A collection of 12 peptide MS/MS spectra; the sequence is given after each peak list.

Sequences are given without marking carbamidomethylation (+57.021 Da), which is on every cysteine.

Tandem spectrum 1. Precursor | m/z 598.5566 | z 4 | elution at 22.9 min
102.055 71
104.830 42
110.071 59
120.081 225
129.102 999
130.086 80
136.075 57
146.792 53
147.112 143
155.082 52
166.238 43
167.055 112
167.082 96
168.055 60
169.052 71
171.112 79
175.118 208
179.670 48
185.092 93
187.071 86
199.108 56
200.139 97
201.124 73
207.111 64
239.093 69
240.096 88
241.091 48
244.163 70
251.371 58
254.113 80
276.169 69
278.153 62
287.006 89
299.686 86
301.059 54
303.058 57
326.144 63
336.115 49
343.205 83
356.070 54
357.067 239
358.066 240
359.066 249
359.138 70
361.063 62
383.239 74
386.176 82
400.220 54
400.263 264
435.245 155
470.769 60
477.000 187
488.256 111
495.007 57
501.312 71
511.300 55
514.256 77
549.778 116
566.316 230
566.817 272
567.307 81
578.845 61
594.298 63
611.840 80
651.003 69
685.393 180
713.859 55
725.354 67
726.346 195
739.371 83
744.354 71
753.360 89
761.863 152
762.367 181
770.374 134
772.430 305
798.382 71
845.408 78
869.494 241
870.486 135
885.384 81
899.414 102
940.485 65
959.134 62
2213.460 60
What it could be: {"KFSGFSAKPNNSGEAPSSPTPKR": 0.90}
Chemical formula: C104H163N31O34
Precursor mass error: -0.2 ppm
Bonds covered: 10 of 22
Assigned peaks:
175.118  y1
400.263  y3
501.312  y4
299.686  y5 2+
685.393  y6
343.205  y6 2+
772.430  y7
869.494  y8
435.245  y8 2+
470.769  y9 2+
276.169  b2
725.354  b7
726.346  b14 2+
761.863  b15 2+
383.239  y3-NH3
753.360  b15-NH3 2+
845.408  b17-NH3 2+
594.298  precursor-NH3 4+
326.144  PNN internal
102.055  Imm-E
120.081  Imm-F
762.367  b15 2+ iso1

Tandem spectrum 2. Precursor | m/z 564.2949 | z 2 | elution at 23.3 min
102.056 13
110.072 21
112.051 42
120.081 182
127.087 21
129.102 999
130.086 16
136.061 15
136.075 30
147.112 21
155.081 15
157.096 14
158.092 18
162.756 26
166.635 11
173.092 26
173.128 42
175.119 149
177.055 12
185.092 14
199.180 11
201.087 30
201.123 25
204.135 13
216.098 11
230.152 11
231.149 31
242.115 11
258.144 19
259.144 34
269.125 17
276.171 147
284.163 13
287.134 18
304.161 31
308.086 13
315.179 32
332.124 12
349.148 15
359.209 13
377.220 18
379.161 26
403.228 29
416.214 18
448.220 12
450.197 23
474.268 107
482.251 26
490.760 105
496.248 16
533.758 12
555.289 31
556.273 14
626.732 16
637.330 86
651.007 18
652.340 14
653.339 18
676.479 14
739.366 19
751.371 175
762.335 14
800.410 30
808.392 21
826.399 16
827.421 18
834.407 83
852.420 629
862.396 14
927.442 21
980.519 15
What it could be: {"FKTNYAVER": 0.99}
Chemical formula: C51H78N14O15
Precursor mass error: -1.6 ppm
Bonds covered: 8 of 8
Assigned peaks:
175.119  y1
304.161  y2
403.228  y3
474.268  y4
637.330  y5
751.371  y6
852.420  y7
980.519  y8
490.760  y8 2+
276.171  b2
377.220  b3
158.092  y1-NH3
287.134  y2-NH3
834.407  y7-H2O
482.251  y8-NH3 2+
259.144  b2-NH3
359.209  b3-H2O
555.289  precursor-H2O 2+
216.098  TN internal
230.152  KT internal
349.148  NYA internal
379.161  TNY internal
448.220  NYAV internal
450.197  TNYA internal
102.056  Imm-E
120.081  Imm-F
136.075  Imm-Y

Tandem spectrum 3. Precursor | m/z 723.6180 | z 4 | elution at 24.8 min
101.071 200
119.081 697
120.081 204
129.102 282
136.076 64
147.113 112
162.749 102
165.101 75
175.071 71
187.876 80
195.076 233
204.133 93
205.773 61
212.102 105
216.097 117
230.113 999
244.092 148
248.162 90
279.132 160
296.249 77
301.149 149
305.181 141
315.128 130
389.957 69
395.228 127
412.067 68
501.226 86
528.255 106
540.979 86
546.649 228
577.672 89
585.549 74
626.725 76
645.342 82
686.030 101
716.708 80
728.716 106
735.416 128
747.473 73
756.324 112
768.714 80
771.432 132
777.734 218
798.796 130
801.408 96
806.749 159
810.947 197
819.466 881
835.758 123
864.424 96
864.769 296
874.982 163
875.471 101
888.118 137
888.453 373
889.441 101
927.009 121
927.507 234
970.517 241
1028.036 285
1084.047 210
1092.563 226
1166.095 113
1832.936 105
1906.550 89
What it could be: {"TQASSSFQDSSQPAGKAEGIREPKVTGK": 0.90}
Chemical formula: C121H199N37O45
Precursor mass error: +0.3 ppm
Bonds covered: 10 of 27
Assigned peaks:
147.113  y1
204.133  y2
305.181  y3
735.416  y14 2+
819.466  y16 2+
546.649  y16 3+
927.009  y18 2+
970.517  y19 2+
1028.036  y20 2+
864.424  y25 3+
888.118  y26 3+
230.113  b2
301.149  b3
129.102  y1-H2O
810.947  y16-NH3 2+
874.982  y17-NH3 2+
212.102  b2-H2O
101.071  Imm-Q
120.081  Imm-F
888.453  y26 3+ iso1
927.507  y18 2+ iso1

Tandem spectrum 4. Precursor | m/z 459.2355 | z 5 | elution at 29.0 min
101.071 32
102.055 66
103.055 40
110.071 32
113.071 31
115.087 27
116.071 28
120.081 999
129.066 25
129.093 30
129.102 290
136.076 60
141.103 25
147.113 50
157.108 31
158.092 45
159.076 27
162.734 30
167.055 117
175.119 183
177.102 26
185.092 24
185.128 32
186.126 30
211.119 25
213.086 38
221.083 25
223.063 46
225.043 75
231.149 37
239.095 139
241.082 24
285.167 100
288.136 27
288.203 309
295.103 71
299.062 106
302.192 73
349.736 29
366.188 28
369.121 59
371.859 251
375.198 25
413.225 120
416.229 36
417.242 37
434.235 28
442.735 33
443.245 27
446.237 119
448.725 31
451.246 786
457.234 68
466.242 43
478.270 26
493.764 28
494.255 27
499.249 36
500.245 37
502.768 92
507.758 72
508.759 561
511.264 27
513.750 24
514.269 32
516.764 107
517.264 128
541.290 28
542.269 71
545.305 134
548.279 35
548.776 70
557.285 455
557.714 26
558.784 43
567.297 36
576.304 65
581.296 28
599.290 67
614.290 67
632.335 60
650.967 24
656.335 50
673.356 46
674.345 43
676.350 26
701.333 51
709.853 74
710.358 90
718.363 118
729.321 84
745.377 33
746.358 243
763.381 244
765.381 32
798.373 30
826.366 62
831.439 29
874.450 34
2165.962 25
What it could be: {"RQQEGFKGTFPDAREQEIR": 0.99}
Chemical formula: C98H154N32O32
Precursor mass error: +0.2 ppm
Bonds covered: 16 of 18
Assigned peaks:
175.119  y1
288.203  y2
417.242  y3
545.305  y4
674.345  y5
451.246  y7 2+
508.759  y8 2+
557.285  y9 2+
371.859  y9 3+
709.853  y12 2+
285.167  b2
413.225  b3
542.269  b4
599.290  b5
746.358  b6
874.450  b7
466.242  b8 2+
516.764  b9 2+
157.108  y1-H2O
158.092  y1-NH3
656.335  y5-H2O
442.735  y7-NH3 2+
500.245  y8-NH3 2+
548.279  y9-H2O 2+
548.776  y9-NH3 2+
765.381  y13-NH3 2+
457.234  b8-H2O 2+
507.758  b9-H2O 2+
581.296  b10-H2O 2+
514.269  a4
718.363  a6
159.076  GT internal
185.092  PD-CO internal
213.086  PD internal
101.071  Imm-Q
102.055  Imm-E
120.081  Imm-F
517.264  b9 2+ iso1
710.358  y12 2+ iso1

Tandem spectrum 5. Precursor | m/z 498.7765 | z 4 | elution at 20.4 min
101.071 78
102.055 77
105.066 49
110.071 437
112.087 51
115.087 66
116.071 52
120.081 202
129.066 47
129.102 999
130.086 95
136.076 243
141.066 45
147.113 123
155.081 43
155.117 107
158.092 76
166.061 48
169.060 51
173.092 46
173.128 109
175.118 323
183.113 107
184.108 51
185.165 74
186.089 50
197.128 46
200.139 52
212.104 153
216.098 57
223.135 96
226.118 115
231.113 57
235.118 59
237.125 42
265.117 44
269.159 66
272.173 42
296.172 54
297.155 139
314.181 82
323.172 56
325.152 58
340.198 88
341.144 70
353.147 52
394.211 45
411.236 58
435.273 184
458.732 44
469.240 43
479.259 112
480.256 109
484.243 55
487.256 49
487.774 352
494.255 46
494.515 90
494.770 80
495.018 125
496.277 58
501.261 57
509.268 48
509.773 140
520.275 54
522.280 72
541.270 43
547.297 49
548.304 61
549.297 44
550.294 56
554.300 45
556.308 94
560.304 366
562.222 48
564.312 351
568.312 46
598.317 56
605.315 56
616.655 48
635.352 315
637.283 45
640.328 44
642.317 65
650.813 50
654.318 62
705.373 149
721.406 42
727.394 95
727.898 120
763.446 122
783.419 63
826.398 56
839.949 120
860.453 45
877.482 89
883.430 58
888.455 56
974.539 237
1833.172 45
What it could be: {"KANPQDKVHPNKAEFIR": 0.99}
Chemical formula: C88H142N28O25
Precursor mass error: +3.4 ppm
Bonds covered: 13 of 16
Assigned peaks:
175.118  y1
435.273  y3
564.312  y4
635.352  y5
763.446  y6
877.482  y7
974.539  y8
487.774  y8 2+
556.308  y9 2+
727.394  y12 2+
839.949  y14 2+
560.304  y14 3+
598.317  y15 3+
200.139  b2
314.181  b3
411.236  b4
654.318  b6
509.773  b9 2+
158.092  y1-NH3
860.453  y7-NH3
479.259  y8-NH3 2+
888.455  y15-NH3 2+
183.113  b2-NH3
296.172  b3-H2O
297.155  b3-NH3
394.211  b4-NH3
501.261  b9-NH3 2+
549.297  b10-H2O 2+
494.515  precursor-NH3 4+
184.108  NP-CO internal
186.089  AN internal
212.104  NP internal
226.118  PQ internal
235.118  HP internal
340.198  PNK internal
341.144  PQD internal
469.240  PQDK internal
480.256  DKVH internal
101.071  Imm-Q
102.055  Imm-E
110.071  Imm-H
112.087  Imm-R-NH3
120.081  Imm-F
494.770  precursor-NH3 4+ iso1
495.018  precursor-NH3 4+ iso2
727.898  y12 2+ iso1

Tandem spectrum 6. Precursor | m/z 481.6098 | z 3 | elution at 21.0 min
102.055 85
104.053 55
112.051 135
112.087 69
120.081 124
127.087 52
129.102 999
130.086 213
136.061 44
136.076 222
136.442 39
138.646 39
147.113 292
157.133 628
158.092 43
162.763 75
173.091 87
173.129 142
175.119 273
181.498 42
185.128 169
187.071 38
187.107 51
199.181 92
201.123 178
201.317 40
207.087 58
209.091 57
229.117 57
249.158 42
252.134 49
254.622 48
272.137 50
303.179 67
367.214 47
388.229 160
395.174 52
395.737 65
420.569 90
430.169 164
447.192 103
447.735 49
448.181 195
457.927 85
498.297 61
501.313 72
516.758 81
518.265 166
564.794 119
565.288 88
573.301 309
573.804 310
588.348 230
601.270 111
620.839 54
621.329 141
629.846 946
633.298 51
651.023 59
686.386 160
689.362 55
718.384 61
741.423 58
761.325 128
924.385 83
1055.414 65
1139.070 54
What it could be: {"ALILRDKDNTQR": 0.90}
Chemical formula: C60H107N21O20
Precursor mass error: +5.2 ppm
Bonds covered: 8 of 11
Assigned peaks:
175.119  y1
303.179  y2
518.265  y4
633.298  y5
516.758  y8 2+
573.301  y9 2+
629.846  y10 2+
686.386  y11 2+
457.927  y11 3+
185.128  b2
158.092  y1-NH3
564.794  y9-NH3 2+
620.839  y10-H2O 2+
621.329  y10-NH3 2+
157.133  a2
112.087  Imm-R-NH3
573.804  y9 2+ iso1

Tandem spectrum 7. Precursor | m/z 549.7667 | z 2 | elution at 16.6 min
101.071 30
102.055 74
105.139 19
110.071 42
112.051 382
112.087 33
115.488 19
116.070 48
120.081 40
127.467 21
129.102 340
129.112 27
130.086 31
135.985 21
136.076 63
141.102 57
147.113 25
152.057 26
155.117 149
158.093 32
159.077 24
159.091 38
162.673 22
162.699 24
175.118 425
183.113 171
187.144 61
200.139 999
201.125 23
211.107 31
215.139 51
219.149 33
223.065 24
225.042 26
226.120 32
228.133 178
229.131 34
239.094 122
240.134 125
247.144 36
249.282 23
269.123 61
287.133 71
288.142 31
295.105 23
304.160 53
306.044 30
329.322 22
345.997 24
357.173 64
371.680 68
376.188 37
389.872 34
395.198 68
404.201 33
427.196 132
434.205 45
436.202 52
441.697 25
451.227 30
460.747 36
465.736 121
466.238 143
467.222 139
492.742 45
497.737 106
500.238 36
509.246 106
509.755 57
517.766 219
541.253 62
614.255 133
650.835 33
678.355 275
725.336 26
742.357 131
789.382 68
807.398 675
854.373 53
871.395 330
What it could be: {"NIEKM[+15.9949]YER": 0.99}
Chemical formula: C46H75N13O16S
Precursor mass error: +1.2 ppm
Bonds covered: 7 of 7
Assigned peaks:
175.118  y1
304.160  y2
467.222  y3
614.255  y4
742.357  y5
371.680  y5 2+
871.395  y6
436.202  y6 2+
492.742  y7 2+
228.133  b2
357.173  b3
158.093  y1-NH3
287.133  y2-NH3
678.355  y5-CH4SO
807.398  y6-CH4SO
854.373  y6-NH3
404.201  y6-CH4SO 2+
427.196  y6-H2O 2+
460.747  y7-CH4SO 2+
211.107  b2-NH3
200.139  a2
517.766  precursor-CH4SO 2+
541.253  precursor-NH3 2+
102.055  Imm-E
112.087  Imm-R-NH3
129.112  Imm-R
136.076  Imm-Y

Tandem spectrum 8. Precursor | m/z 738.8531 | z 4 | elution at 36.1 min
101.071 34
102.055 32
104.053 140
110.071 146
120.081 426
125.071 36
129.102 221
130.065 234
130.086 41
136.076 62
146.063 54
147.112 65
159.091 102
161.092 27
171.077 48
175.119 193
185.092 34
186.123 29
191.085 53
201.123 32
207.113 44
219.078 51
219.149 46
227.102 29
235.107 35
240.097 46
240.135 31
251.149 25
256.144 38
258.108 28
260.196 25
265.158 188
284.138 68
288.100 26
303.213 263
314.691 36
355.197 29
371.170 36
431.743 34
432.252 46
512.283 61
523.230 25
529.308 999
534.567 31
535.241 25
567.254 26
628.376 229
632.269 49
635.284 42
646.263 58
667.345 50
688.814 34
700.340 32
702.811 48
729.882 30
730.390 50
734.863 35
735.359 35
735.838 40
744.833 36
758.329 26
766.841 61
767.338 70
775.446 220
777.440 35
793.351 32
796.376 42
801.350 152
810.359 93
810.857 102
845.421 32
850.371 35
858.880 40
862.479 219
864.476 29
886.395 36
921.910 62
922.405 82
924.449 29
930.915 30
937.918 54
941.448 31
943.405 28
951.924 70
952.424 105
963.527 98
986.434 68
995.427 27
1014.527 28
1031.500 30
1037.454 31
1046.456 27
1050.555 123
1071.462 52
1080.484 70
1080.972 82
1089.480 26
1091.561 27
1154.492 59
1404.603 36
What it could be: {"MSSEMHSLHNHLQSPWSTSFVPEKR": 0.99}
Chemical formula: C128H194N38O39S2
Precursor mass error: +0.9 ppm
Bonds covered: 16 of 24
Assigned peaks:
175.119  y1
303.213  y2
432.252  y3
529.308  y4
265.158  y4 2+
628.376  y5
314.691  y5 2+
775.446  y6
862.479  y7
431.743  y7 2+
963.527  y8
1050.555  y9
667.345  y11 2+
219.078  b2
1154.492  b10
646.263  b11 2+
1404.603  b12
702.811  b12 2+
766.841  b13 2+
810.359  b14 2+
858.880  b15 2+
951.924  b16 2+
995.427  b17 2+
1089.480  b19 2+
512.283  y4-NH3
288.100  b3-H2O
758.329  b13-NH3 2+
801.350  b14-H2O 2+
850.371  b15-NH3 2+
943.405  b16-NH3 2+
986.434  b17-H2O 2+
1037.454  b18-NH3 2+
1080.484  b19-H2O 2+
1080.972  b19-NH3 2+
191.085  a2
185.092  SP internal
201.123  SL internal
207.113  SF-CO internal
227.102  PE internal
235.107  SF internal
251.149  LH internal
256.144  PW-CO internal
284.138  PW internal
355.197  PEK internal
371.170  SPW internal
101.071  Imm-Q
102.055  Imm-E
104.053  Imm-M
110.071  Imm-H
120.081  Imm-F
159.091  Imm-W
767.338  b13 2+ iso1
810.857  b14 2+ iso1
952.424  b16 2+ iso1

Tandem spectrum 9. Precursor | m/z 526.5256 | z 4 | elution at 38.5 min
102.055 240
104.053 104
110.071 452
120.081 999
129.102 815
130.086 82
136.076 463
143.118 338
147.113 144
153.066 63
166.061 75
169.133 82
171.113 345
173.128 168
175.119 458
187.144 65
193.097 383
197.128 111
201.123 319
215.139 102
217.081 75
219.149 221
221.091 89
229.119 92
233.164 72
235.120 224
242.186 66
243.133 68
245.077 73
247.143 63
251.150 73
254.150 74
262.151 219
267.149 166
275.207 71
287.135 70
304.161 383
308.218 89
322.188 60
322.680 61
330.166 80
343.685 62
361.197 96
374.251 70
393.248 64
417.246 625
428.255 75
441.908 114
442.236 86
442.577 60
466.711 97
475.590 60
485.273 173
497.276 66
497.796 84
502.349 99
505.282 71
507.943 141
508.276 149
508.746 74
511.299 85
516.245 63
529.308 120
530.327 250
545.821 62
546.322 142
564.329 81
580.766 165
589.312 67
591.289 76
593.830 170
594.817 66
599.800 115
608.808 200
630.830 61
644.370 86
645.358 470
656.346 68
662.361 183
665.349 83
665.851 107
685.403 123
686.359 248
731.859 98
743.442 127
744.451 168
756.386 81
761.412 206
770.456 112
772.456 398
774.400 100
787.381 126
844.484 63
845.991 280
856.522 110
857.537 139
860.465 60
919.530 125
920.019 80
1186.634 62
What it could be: {"KKEEKEDEISLEDLIER": 0.99}
Chemical formula: C89H151N23O35
Precursor mass error: -0.5 ppm
Bonds covered: 10 of 16
Assigned peaks:
175.119  y1
304.161  y2
417.246  y3
530.327  y4
645.358  y5
774.400  y6
129.102  b2 2+
322.188  b5 2+
508.746  b8 2+
608.808  b10 2+
665.349  b11 2+
787.381  b13 2+
287.135  y2-NH3
756.386  y6-H2O
497.276  b4-H2O
599.800  b10-H2O 2+
656.346  b11-H2O 2+
330.166  EIS internal
102.055  Imm-E
665.851  b11 2+ iso1

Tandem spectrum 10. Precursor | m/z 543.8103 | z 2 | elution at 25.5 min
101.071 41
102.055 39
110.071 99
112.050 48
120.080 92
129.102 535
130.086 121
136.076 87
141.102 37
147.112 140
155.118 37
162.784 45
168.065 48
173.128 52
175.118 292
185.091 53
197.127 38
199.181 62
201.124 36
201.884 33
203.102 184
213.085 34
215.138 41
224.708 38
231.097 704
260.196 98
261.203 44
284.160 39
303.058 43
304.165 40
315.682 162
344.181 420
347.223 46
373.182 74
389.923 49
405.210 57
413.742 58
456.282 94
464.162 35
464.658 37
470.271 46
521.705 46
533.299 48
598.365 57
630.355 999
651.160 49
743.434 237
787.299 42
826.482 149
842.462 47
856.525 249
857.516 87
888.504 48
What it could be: {"TELLPKTER": 0.99}
Chemical formula: C47H83N13O16
Precursor mass error: -1.9 ppm
Bonds covered: 7 of 8
Assigned peaks:
175.118  y1
304.165  y2
405.210  y3
533.299  y4
630.355  y5
315.682  y5 2+
743.434  y6
856.525  y7
231.097  b2
344.181  b3
213.085  b2-H2O
203.102  a2
102.055  Imm-E

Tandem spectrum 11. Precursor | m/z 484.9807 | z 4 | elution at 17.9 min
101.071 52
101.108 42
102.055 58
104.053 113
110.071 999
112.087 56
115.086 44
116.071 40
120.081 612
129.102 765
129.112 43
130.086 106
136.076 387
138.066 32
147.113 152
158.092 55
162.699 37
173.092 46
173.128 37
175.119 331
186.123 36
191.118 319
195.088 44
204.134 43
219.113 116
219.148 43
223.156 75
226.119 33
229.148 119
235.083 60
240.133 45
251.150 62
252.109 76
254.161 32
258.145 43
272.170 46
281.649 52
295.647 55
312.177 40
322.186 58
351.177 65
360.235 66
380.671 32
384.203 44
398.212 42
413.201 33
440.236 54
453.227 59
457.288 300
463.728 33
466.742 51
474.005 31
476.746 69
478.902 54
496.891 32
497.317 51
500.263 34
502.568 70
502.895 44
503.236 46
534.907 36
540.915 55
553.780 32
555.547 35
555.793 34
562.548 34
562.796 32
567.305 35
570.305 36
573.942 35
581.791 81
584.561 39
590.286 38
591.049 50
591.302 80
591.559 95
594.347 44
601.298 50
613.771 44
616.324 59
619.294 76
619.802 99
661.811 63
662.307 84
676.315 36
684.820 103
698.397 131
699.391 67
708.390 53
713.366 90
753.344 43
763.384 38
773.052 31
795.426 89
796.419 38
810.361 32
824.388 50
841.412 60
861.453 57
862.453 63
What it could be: {"AFVNHMMSSHSNHPGKR": 0.99}
Chemical formula: C81H125N29O23S2
Precursor mass error: -0.4 ppm
Bonds covered: 13 of 16
Assigned peaks:
175.119  y1
360.235  y3
457.288  y4
229.148  y4 2+
594.347  y5
708.390  y6
795.426  y7
398.212  y7 2+
466.742  y8 2+
553.780  y10 2+
619.294  y11 2+
413.201  y11 3+
684.820  y12 2+
753.344  y13 2+
502.568  y13 3+
810.361  y14 2+
219.113  b2
158.092  y1-NH3
676.315  y12-NH3 2+
191.118  a2
186.123  GK internal
252.109  NH internal
351.177  VNH internal
101.108  Imm-K
104.053  Imm-M
110.071  Imm-H
112.087  Imm-R-NH3
120.081  Imm-F
129.112  Imm-R

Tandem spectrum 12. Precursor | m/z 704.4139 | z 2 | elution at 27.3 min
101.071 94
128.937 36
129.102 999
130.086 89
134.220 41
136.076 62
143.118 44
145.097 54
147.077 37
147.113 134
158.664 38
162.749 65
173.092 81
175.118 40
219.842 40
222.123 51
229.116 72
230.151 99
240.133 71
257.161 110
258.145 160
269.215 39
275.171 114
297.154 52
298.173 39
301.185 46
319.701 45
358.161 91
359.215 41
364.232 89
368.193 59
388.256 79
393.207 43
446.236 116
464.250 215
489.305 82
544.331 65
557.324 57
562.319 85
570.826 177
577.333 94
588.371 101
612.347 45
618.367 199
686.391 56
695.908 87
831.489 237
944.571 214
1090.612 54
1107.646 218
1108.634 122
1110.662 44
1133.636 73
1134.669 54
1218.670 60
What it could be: {"ATKYLKDVTLQK": 0.99}
Chemical formula: C64H110N16O19
Precursor mass error: -0.0 ppm
Bonds covered: 9 of 11
Assigned peaks:
147.113  y1
275.171  y2
388.256  y3
489.305  y4
588.371  y5
831.489  y7
944.571  y8
1107.646  y9
618.367  y10 2+
173.092  b2
301.185  b3
464.250  b4
577.333  b5
1133.636  b10
129.102  y1-H2O
130.086  y1-NH3
257.161  y2-H2O
258.145  y2-NH3
1090.612  y9-NH3
446.236  b4-H2O
145.097  a2
695.908  precursor-NH3 2+
230.151  TK internal
101.071  Imm-Q
136.076  Imm-Y

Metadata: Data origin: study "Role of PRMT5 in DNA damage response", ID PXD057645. The biological source of the sample is Homo sapiens. The study examines PRMT5, a symmetric arginine dimethyltransferase, and its interacting nuclear and mitochondrial proteins in human cells, and evaluates arginine methylation of these partners. Sample details: treatment: untreated. Enzyme used for proteolysis: trypsin. Run on Orbitrap Exploris 240, fragmented with HCD.